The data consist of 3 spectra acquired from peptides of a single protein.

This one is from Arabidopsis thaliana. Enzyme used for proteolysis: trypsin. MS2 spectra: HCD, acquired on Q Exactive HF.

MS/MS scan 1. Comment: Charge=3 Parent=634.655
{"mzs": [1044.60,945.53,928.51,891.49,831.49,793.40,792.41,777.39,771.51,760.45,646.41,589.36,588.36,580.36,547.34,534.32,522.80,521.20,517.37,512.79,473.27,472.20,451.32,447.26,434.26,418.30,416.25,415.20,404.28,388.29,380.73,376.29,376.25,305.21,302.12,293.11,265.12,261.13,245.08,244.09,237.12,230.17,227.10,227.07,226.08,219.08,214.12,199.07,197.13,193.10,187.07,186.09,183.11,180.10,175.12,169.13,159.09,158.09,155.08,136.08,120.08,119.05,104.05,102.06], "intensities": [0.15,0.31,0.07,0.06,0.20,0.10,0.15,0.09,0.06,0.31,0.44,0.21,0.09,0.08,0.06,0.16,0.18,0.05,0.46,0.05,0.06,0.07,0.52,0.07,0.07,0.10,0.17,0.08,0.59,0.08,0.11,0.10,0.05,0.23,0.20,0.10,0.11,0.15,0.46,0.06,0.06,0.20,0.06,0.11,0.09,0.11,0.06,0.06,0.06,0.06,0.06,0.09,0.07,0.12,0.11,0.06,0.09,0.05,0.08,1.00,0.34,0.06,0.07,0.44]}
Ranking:
- (tmtpro)-VIENANVIM(ox)ATYED | secure
Assignments: Imm-E = 102.06, Imm-M = 104.05, Imm-Y = 136.08, int(NA-CO) = 158.09, int(NA) = 186.09, int(NV) = 214.12, int(M(ox)A) = 219.08, int(EN-H2O) = 226.08, int(TY-CO) = 237.12, int(EN) = 244.09, y2-H2O = 245.08, int(IM(ox)) = 261.13, int(TY) = 265.12, int(YE) = 293.11, intact tag = 305.21, a1 = 376.29, b1 = 404.28, b2 = 517.37, b3 = 646.41, b4 = 760.45, b5 = 831.49, b6-NH3 = 928.51, b6 = 945.53, b7 = 1044.60

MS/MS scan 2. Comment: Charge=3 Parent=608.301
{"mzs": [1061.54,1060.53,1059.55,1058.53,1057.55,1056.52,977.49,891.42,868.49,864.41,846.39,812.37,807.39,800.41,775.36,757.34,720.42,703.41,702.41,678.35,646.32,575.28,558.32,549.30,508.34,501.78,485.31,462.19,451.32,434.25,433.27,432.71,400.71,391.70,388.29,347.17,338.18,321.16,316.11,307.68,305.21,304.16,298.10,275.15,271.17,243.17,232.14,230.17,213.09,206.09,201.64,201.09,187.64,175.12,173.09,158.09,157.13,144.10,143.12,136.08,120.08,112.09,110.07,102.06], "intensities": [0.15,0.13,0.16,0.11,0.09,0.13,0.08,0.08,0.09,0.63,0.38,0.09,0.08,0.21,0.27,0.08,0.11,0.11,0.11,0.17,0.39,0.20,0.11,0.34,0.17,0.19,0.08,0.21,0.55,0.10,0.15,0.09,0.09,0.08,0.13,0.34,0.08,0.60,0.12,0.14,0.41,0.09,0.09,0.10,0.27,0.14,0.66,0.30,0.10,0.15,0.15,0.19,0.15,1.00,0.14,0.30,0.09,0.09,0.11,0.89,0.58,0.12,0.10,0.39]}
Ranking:
- (tmtpro)-PM(ox)EEGLAEAIDDGR | secure
Assignments: Imm-E = 102.06, Imm-R-NH3 = 112.09, y1-NH3 = 158.09, y1 = 175.12, y2 = 232.14, int(EEG-H2O) = 298.10, intact tag = 305.21, int(EEG) = 316.11, y3 = 347.17, y4 = 462.19, b2-CH4SO = 485.31, b2 = 549.30, y5 = 575.28, y6 = 646.32, b3 = 678.35, y7-H2O = 757.34, y7 = 775.36, b5-CH4SO = 800.41, b4 = 807.39, y8 = 846.39, b5 = 864.41, b6 = 977.49

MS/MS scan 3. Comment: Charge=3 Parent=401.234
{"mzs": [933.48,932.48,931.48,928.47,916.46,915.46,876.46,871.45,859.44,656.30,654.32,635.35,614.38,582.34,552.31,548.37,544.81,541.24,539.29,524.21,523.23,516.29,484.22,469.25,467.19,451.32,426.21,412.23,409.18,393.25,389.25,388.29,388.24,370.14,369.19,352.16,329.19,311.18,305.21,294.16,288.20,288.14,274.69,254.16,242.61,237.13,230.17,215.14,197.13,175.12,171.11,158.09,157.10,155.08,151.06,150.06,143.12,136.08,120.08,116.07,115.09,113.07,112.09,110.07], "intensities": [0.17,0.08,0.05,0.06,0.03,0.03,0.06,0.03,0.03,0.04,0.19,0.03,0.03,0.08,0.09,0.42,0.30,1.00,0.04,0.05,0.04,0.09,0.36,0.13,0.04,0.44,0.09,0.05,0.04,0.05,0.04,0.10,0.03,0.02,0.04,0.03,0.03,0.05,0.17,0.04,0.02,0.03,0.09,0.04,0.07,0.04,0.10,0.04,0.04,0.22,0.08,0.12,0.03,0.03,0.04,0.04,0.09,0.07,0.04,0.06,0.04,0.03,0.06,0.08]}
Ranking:
- IGPRDDPK(tmtpro) | secure
Assignments: Imm-R-NH3 = 112.09, a2 = 143.12, b2 = 171.11, y2²⁺ = 274.69, intact tag = 305.21, int(GPR) = 311.18, int(PRD) = 369.19, int(GPRD) = 426.21, y1 = 451.32, int(PRDD) = 484.22, y6²⁺ = 516.29, b5 = 539.29, y7²⁺ = 544.81, y2 = 548.37, b6 = 654.32

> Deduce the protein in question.
Elongation factor 2 (LOS1, Q9ASR1).

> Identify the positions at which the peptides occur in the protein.
VIENANVIMATYED (181-194), PMEEGLAEAIDDGR (593-606), IGPRDDPK (607-614).

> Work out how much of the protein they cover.
36 of 843 residues covered (4%).